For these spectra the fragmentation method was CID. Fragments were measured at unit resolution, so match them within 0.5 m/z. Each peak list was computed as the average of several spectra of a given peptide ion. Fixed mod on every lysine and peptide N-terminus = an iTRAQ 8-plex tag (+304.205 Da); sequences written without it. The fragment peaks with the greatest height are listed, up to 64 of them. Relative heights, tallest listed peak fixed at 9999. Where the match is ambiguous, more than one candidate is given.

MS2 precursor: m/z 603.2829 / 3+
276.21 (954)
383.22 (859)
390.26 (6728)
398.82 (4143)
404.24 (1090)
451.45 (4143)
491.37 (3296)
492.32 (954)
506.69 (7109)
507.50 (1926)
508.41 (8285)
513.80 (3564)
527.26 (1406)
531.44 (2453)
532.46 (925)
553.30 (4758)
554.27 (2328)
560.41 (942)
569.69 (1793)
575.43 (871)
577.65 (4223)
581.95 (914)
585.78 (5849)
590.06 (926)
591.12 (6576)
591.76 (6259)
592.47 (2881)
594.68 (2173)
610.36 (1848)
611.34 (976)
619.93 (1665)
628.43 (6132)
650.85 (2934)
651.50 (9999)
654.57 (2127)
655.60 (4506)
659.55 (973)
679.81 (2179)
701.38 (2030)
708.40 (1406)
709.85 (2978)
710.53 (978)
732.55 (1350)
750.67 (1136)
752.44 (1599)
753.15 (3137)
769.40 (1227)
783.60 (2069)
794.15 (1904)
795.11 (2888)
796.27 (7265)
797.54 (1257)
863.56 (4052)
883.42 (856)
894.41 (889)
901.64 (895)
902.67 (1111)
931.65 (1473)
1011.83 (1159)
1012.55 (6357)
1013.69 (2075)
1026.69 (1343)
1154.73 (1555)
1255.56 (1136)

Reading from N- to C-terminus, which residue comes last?
That is arginine (R).

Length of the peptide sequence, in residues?
11 residues long.

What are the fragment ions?
390.26: y3+, 553.30: y4+, 610.36: y5+, 796.27: y6+, 398.82: y6++, 577.65: y9++, 659.55: y10++, 491.37: b1+, 769.40: b3+, 883.42: b4+, 1012.55: b5+, 506.69: b5++, 1255.56: b7+, 628.43: b7++, 709.85: b8++, 753.15: b9++, 492.32: b1+ iso1, 554.27: y4+ iso1, 611.34: y5+ iso1, 1013.69: b5+ iso1

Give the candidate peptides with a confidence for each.
- WYDNEWGYSQR	0.99

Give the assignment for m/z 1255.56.
It is b7+ at m/z 1255.56: the first 7 residues (WYDNEWG), charge 1+.

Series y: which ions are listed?
y3, y4, y5, y6, y9 and y10.

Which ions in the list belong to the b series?
b1, b3, b4, b5, b7, b8 and b9.